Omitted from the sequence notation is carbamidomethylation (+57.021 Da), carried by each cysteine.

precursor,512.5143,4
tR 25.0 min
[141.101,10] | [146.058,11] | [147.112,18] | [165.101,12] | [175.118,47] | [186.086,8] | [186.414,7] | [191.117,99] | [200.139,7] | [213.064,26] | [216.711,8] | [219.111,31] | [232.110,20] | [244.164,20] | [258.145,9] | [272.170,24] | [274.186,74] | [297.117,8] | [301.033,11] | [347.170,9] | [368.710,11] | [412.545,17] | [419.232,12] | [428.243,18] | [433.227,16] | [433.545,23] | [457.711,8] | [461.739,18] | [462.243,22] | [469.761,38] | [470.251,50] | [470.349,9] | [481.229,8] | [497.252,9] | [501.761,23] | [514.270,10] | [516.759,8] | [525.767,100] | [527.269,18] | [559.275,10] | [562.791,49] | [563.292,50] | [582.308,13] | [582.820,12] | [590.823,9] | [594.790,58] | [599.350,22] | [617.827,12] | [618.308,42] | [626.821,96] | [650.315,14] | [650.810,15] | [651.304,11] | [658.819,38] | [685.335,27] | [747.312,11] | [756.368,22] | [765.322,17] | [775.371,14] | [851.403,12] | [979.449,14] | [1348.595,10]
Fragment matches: 525.767 -> b9 2+ | 563.292 -> y10 2+ | 175.118 -> y1 | 685.335 -> y6 | 272.170 -> y2 | 599.350 -> b5 | 756.368 -> y7 | 461.739 -> b8 2+ | 433.227 -> b7 2+ | 582.308 -> b10 2+ | 368.710 -> b6 2+ | 514.270 -> y4 | 516.759 -> b9-H2O 2+
Possible peptides:
  RIITDHEGQIQAGNNQPR (prob. 99%)
Modifications: none | Elemental formula: C84H139N31O29 | Precursor error: -3.6 ppm | Matched intensity: 25% | Bonds covered: 11 of 17

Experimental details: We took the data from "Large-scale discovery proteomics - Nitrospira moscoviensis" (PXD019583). Sample origin: Nitrospira moscoviensis. Sample details: run type: fraction series; strain: M-1; genome: NZ_CP011801.1; material: cells; medium: NOB mineral salts medium with nitrite; setting: membrane bioreactor, steady state; extract: soluble protein fraction, high pH reversed-phase fractionated; fraction: high pH fraction 3. The digest was prepared with trypsin. The mass spectrometer used for acquisition was Q Exactive.